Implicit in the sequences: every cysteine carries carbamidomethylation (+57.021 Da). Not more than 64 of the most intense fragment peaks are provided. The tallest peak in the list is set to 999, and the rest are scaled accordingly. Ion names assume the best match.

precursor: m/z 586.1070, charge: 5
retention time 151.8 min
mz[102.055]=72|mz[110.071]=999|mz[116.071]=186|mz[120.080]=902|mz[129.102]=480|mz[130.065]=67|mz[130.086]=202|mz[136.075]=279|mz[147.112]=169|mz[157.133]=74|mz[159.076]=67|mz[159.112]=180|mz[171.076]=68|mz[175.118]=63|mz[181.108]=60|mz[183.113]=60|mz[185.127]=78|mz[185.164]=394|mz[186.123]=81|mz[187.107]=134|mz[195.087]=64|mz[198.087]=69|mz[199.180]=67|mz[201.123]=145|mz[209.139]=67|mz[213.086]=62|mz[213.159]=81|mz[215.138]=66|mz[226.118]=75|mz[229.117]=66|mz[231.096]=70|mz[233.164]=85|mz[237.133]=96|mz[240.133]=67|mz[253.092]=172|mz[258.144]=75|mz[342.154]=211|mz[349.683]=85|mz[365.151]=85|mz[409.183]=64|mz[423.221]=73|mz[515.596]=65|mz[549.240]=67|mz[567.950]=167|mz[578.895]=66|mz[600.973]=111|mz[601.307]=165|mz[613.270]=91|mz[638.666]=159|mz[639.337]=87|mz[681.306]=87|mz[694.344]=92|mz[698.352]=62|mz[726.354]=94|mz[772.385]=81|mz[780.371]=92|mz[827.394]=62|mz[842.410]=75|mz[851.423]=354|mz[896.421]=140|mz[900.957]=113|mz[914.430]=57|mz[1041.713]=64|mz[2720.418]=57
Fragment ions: 147.11 y1 +K, 423.22 y3 +FE, 681.31 y5 +EE, 780.37 y6 +V, 694.34 y11²⁺, 772.39 y13²⁺ +GV, 851.42 y15²⁺ +GT, 567.95 y15³⁺, 900.96 y16²⁺ +V, 600.97 y16³⁺, 638.67 y17³⁺ +L, 342.15 b3 +FGH, 613.27 b6 +VN[+0.9840]G, 726.35 b7 +L, 827.39 b8 +T, 914.43 b9 +S, 129.10 y1-H2O, 130.09 y1-NH3, 258.14 y2-H2O, 842.41 y15-H2O²⁺, 896.42 b9-H2O, 159.08 int(GT), 159.11 int(SV-CO), 185.16 int(VL-CO), 187.11 int(SV), 195.09 int(GH), 201.12 int(DL-CO), 209.14 int(HV-CO), 213.16 int(VL), 215.14 int(LT), 229.12 int(DL), 237.13 int(HV), 253.09 int(HD), 409.18 int(GHVN[+0.9840]), 102.06 immonium E, 110.07 immonium H, 120.08 immonium F, 601.31 y16³⁺ iso1
Putative peptide: FGHVN[+0.9840]GLTSVLVGTGVHDLNKVEEFEK (fairly high)
Modifications: deamidation on N5
Formula: C131H204N34O42
Monoisotopic mass: 2925.4872 Da
Mass error: +3.9 ppm
Backbone bonds with an ion: 14 of 26
Organism: Brugia malayi
Stretches of unproven order: F1-H3, V4-G6, G13-T14, G15-V16, H17-K21, F25-E26

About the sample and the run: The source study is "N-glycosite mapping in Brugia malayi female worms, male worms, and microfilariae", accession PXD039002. Organism of origin: Brugia malayi. Conditions of this sample: material: microfilariae; time: microfilariae; treatment: PNGase F deglycosylation in 18O water; extract: total tryptic peptides (no enrichment). Digest: trypsin. The instrument in this experiment was Q Exactive; ions were fragmented by HCD.